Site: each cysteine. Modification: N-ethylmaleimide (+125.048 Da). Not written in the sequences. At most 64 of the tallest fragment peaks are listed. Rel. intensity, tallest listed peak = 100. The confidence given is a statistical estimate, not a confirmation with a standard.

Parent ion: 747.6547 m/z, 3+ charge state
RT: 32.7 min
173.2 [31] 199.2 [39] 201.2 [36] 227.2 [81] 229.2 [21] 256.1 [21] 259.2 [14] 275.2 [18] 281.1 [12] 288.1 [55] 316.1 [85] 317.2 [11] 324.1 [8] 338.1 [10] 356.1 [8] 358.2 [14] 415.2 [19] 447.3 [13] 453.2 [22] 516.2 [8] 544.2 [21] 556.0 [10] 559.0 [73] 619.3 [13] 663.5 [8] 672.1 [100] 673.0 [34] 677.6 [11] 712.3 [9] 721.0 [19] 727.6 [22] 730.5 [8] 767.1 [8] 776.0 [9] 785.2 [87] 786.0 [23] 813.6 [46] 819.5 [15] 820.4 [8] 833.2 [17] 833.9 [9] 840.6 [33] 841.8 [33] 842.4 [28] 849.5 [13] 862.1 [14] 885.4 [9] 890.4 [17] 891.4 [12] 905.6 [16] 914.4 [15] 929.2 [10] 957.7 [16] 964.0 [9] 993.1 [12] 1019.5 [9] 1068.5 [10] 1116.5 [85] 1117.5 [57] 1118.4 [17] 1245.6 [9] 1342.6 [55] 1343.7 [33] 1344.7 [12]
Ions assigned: {"y2 +KK": 275.2, "y4 +GD": 447.3, "y6 +GD": 619.3, "y8 +AE": 819.5, "y9 +A": 890.4, "y10 +E": 1019.5, "y11 +P": 1116.5, "y11++": 559.0, "y12 +E": 1245.6, "y13 +P": 1342.6, "y13++": 672.1, "y15++ +PE": 785.2, "y16++ +E": 849.5, "y17++ +E": 914.4, "b2 +SC": 316.1, "b3 +V": 415.2, "b4 +E": 544.2, "b12++": 712.3, "b15++ +AEG": 840.6, "y7-H2O": 730.5, "y15-H2O++": 776.0, "y19-H2O++": 1068.5, "a2": 288.1, "a4": 516.2, "y8 isotope": 820.4, "y9 isotope": 891.4, "y11 isotope": 1117.5, "y13 isotope": 1343.7}
Possible peptides: {"SCVEEPEPEPEAAEGDGDKK": 0.99}
Mods: only the fixed ones
Chemical formula: C92H141N23O40S
Precursor error: -0.2 ppm
Explained intensity: 55%
Bonds covered: 14 of 19
Organism: Homo sapiens
Observed mass: 2239.942 Da
Order not fixed by the main ion series: S1-C2, P6-E7, A13-E14, G17-D18

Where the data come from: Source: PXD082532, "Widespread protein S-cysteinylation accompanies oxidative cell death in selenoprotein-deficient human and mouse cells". The study's record names Homo sapiens and Mus musculus. Digested with trypsin. The peptide ions were fragmented by HCD; the mass spectrometer was Orbitrap Fusion Lumos. Low-resolution MS/MS; allow 0.5 m/z on fragment masses.